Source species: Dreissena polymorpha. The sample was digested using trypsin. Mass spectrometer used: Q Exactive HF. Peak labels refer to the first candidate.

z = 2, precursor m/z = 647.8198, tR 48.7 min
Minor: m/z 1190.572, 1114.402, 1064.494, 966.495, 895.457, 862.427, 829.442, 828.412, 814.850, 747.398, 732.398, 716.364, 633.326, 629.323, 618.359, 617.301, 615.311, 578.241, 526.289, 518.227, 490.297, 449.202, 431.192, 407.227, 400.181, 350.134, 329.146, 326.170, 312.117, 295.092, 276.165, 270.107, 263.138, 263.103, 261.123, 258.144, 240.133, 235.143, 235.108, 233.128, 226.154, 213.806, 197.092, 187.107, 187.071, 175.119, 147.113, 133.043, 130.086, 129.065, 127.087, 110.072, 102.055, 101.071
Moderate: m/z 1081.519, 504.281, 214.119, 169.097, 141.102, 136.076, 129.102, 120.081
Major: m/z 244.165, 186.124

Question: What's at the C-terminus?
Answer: K = lysine.

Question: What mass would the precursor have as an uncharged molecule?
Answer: Applying (m/z − 1.00728) × 2 yields 1293.625 Da.

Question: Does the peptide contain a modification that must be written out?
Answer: No, nothing to report.

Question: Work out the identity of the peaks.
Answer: y1+ at 147.113, y2+ at 244.165, y3+ at 407.227, y4+ at 504.281, y5+ at 633.326, y6+ at 732.398, y7+ at 895.457, y8+ at 966.495, y9+ at 1081.519, b2+ at 214.119, b3+ at 329.146, b4+ at 400.181, y1-H2O+ at 129.102, y1-NH3+ at 130.086, y2-H2O+ at 226.154, y5-H2O+ at 615.311, y9-NH3+ at 1064.494, b2-NH3+ at 197.092, b3-NH3+ at 312.117, a2+ at 186.124, DA internal at 187.071, PY-CO internal at 233.128, AY internal at 235.108, YV-CO internal at 235.143, PY internal at 261.123, YV internal at 263.138, VEP internal at 326.170, DAY internal at 350.134, VDAY internal at 449.202, Imm-E at 102.055, Imm-Y at 136.076

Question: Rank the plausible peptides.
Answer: NVDAYVEPYPK (prob. 99%)

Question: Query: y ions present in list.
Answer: y1, y2, y3, y4, y5, y6, y7, y8 and y9.

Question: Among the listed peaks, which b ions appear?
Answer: b2, b3 and b4.